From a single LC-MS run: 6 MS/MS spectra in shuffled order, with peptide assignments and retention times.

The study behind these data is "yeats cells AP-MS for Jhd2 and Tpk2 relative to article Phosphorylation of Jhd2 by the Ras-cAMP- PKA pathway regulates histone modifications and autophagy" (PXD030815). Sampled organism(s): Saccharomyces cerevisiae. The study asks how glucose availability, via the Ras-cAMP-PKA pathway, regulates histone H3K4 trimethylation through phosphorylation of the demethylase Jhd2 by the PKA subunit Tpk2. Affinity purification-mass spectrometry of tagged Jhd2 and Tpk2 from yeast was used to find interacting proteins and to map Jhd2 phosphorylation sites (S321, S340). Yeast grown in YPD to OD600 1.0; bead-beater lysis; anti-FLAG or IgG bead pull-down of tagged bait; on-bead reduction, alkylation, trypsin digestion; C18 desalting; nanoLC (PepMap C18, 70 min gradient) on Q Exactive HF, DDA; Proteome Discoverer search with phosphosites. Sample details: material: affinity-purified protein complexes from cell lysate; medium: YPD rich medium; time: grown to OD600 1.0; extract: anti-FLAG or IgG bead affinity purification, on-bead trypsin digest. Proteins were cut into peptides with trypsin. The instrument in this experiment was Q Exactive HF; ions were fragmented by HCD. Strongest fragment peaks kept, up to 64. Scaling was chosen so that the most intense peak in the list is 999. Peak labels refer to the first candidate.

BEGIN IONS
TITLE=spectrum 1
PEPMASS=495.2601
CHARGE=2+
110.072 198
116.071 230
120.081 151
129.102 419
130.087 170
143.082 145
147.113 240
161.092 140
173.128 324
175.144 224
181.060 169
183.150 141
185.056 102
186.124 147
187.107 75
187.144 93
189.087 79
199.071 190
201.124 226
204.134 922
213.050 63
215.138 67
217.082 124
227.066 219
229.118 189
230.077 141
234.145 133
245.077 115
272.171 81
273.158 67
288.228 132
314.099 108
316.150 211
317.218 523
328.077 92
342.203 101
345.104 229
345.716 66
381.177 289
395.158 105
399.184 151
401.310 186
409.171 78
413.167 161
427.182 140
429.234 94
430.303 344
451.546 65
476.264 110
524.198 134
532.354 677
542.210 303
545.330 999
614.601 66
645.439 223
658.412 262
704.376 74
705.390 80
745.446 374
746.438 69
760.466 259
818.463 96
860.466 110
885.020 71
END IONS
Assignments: 147.11 y1 +K, 204.13 y2 +G, 317.22 y3 +L, 430.30 y4 +L, 545.33 y5 +D, 658.41 y6 +L, 745.45 y7 +S, 860.47 y8 +D, 245.08 b2 +ED, 129.10 y1-H2O, 130.09 y1-NH3, 186.12 y2-H2O, 187.11 y2-NH3, 227.07 b2-H2O, 314.10 b3-H2O, 427.18 b4-H2O, 542.21 b5-H2O, 217.08 a2, 173.13 int SL-CO, 201.12 int SL, 229.12 int LD, 316.15 int DSL, 342.20 int LDL, 429.23 int SLDL
Top hit: EDSLDLLGK - 99%
RT (min): 26.0

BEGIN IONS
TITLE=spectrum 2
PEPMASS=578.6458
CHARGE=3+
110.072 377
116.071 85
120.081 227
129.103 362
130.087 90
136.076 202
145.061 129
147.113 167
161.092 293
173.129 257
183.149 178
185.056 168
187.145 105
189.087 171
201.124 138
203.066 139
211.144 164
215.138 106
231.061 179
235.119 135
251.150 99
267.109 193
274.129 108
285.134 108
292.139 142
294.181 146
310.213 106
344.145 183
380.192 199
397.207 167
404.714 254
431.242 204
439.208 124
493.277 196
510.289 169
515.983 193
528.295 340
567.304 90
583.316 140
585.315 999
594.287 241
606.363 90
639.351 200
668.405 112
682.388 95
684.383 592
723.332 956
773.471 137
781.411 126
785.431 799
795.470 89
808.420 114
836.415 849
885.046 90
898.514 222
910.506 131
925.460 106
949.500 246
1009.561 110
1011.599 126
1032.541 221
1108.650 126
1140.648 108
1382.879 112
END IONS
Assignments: 147.11 y1 +K, 294.18 y2 +F, 431.24 y3 +H, 528.30 y4 +P, 585.32 y5 +G, 684.38 y6 +V, 785.43 y7 +T, 898.51 y8 +I, 1011.60 y9 +I, 1140.65 y10 +E, 639.35 y11²⁺ +H, 231.06 b2 +DD, 344.15 b3 +L, 594.29 b5 +IH, 723.33 b6 +E, 836.42 b7 +I, 949.50 b8 +I, 129.10 y1-H2O, 130.09 y1-NH3, 1032.54 b9-H2O, 203.07 a2, 808.42 a7, 173.13 int TV-CO, 187.15 int IT-CO, 201.12 int TV, 215.14 int IT, 235.12 int PH, 251.15 int IH, 267.11 int HE, 285.13 int HF, 292.14 int GPH, 380.19 int IHE, 439.21 int GPHF, 493.28 int LIHE, 110.07 immonium H, 120.08 immonium F
Top hit: DDLIHEIITVGPHFK - 99%
RT (min): 48.1

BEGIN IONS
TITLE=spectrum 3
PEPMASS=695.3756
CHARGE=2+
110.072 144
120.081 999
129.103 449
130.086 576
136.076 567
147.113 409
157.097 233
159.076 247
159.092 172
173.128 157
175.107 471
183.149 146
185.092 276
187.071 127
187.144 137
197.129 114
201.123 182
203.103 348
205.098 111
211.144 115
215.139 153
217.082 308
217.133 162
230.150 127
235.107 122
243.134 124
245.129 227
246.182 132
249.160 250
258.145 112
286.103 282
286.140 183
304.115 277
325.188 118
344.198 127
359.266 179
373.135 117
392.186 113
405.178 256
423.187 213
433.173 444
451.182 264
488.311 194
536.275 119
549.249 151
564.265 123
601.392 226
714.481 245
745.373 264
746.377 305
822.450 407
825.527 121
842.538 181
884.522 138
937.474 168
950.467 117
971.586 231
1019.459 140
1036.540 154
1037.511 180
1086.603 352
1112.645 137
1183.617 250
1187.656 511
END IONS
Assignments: 147.11 y1 +K, 246.18 y2 +V, 359.27 y3 +L, 488.31 y4 +E, 601.39 y5 +L, 714.48 y6 +L, 842.54 y7 +Q, 971.59 y8 +E, 1086.60 y9 +D, 1187.66 y10 +T, 203.10 b2 +TT, 129.10 y1-H2O, 130.09 y1-NH3, 185.09 b2-H2O, 286.14 b3-H2O, 175.11 a2, 373.14 int DEQ
Top hit: TTTDEQLLELVK - 99%
RT (min): 37.7

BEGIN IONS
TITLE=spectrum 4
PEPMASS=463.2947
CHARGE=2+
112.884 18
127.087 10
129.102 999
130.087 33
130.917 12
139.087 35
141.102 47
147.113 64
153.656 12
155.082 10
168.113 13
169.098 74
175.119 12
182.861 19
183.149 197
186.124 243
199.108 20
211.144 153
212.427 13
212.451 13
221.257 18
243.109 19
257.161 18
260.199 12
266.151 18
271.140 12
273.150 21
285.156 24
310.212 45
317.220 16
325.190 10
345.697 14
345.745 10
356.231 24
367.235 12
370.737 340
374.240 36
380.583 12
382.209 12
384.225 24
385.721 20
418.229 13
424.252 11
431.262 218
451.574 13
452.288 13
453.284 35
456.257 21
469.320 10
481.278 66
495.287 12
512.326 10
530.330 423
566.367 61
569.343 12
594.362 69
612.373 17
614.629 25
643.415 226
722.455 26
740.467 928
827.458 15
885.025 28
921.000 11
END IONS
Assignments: 147.11 y1 +K, 260.20 y2 +I, 317.22 y3 +G, 374.24 y4 +G, 431.26 y5 +G, 530.33 y6 +V, 643.42 y7 +L, 740.47 y8 +P, 370.74 y8²⁺, 186.12 b2 +GK, 129.10 y1-H2O, 130.09 y1-NH3, 356.23 y4-H2O, 168.11 b2-H2O, 169.10 b2-NH3, 266.15 b3-NH3, 325.19 b8-NH3²⁺, 183.15 int PL-CO, 211.14 int PL, 271.14 int VGGG, 285.16 int GGGI, 310.21 int PLV, 367.24 int PLVG, 481.28 int PLVGGG
Top hit: GKPLVGGGIK - 99%
RT (min): 6.9

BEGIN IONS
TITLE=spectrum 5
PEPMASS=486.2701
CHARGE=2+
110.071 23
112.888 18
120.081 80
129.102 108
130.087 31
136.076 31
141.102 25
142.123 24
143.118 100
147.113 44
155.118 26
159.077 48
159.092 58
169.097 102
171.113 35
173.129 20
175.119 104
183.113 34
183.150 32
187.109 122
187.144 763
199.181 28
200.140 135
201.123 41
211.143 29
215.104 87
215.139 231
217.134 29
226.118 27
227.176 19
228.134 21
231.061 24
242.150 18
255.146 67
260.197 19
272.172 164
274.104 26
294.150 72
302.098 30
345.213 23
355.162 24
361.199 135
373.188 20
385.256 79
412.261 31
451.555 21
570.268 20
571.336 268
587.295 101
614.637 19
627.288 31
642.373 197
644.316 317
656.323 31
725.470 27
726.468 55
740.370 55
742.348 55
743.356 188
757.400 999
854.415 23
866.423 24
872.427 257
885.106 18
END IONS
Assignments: 175.12 y1 +R, 361.20 y2 +W, 587.30 y4 +PE, 294.15 y4²⁺, 644.32 y5 +G, 757.40 y6 +L, 215.14 b2 +TI, 570.27 y4-NH3, 627.29 y5-NH3, 740.37 y6-NH3, 187.14 a2, 143.12 int LG-CO, 171.11 int LG, 199.18 int IL-CO, 227.18 int IL, 159.09 immonium W
Top hit: TILGPEWR - 99%
RT (min): 22.9

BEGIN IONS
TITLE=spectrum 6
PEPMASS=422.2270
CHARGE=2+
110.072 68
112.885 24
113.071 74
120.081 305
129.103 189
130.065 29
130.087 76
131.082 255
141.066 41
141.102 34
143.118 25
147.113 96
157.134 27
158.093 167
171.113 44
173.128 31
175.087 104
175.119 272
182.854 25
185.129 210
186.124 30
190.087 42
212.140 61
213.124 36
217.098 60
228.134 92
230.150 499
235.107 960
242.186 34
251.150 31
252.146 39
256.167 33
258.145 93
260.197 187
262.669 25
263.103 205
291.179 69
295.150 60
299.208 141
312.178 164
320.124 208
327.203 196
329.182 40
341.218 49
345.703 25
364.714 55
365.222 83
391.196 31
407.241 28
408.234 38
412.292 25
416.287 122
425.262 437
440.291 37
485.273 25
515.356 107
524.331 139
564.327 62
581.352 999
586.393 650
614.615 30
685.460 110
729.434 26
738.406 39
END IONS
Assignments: 175.12 y1 +R, 312.18 y2 +H, 425.26 y3 +I, 524.33 y4 +V, 262.67 y4²⁺, 581.35 y5 +G, 291.18 y5²⁺, 364.71 y6²⁺ +F, 263.10 b2 +DF, 320.12 b3 +G, 158.09 y1-NH3, 295.15 y2-NH3, 408.23 y3-NH3, 564.33 y5-NH3, 235.11 a2, 251.15 int IH, 407.24 int GVIH, 110.07 immonium H, 120.08 immonium F
Top hit: DFGVIHR - 99%
RT (min): 11.5